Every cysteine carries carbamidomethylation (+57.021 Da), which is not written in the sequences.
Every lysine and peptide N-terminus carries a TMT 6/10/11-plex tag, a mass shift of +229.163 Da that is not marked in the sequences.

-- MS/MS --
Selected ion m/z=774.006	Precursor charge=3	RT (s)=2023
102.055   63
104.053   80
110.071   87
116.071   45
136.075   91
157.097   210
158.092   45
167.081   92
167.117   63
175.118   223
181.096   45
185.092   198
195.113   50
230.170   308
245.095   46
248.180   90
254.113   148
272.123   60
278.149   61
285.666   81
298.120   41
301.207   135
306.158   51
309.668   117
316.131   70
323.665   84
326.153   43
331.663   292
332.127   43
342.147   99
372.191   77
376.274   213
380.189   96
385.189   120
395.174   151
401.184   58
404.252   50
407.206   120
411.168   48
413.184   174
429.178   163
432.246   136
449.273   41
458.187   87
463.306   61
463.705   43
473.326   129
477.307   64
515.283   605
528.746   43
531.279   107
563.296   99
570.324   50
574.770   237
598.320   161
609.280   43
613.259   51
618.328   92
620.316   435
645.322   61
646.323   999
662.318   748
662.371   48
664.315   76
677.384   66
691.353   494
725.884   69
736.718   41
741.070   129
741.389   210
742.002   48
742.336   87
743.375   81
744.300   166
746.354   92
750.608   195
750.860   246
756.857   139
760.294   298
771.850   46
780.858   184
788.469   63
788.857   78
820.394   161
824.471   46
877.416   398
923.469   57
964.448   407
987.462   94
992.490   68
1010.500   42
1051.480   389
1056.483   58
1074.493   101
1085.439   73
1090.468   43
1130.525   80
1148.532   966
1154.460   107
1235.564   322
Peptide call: AMT[Phospho]M[Oxidation]PPMSPSSGEAGGVTMR [likely]; or AMT[Phospho]MPPM[Oxidation]SPSSGEAGGVTMR [unlikely]
The site of the modification is ambiguous.
Ions assigned under the best match: imm(E) (102.055), imm(M) (104.053), GV internal (157.097), y1-NH3 (158.092), SP-H2O internal (167.081), PP-CO internal (167.117), y1 (175.118), SP internal (185.092), PP internal (195.113), intact tag (230.170), M[Oxidation]P internal (245.095), SPS-H2O internal (254.113), SPS internal (272.123), PMS-H2O internal (298.120), b1 (301.207), y2 (306.158), PMS internal (316.131), PPM internal (326.153), M[Oxidation]PP internal (342.147), a2 (404.252), y3 (407.206), PPMS internal (413.184), b2 (432.246), PSSGE internal (458.187), b3-H3PO4 (515.283), y5 (563.296), y12 2+ (574.770), y13-H2O 2+ (609.280), b3 (613.259), y6 (620.316), b4-H3PO4 (662.318), y7 (691.353), b4 (760.294), y16-H2O 2+ (771.850), y16 2+ (780.858), y8 (820.394), y9 (877.416), y10 (964.448), b7-H3PO4 (987.462), y11 (1051.480), b8-H3PO4 (1074.493), b7 (1085.439), y12-H2O (1130.525), y12 (1148.532), b8-H2O (1154.460), y13 (1235.564)

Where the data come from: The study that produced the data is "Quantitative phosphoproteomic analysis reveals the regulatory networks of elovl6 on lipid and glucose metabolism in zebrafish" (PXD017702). Sampled organism(s): Danio rerio. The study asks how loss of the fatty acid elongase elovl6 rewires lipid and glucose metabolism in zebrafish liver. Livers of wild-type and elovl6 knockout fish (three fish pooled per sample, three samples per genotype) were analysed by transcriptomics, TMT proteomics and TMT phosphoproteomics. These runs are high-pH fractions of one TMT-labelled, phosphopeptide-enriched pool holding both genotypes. The sample: material: liver; extract: IMAC phosphopeptide enrichment; tmt mix: wild type and elovl6 knockout livers. Digestion of the proteins employed trypsin. Instrument = Q Exactive Plus; fragmentation = HCD.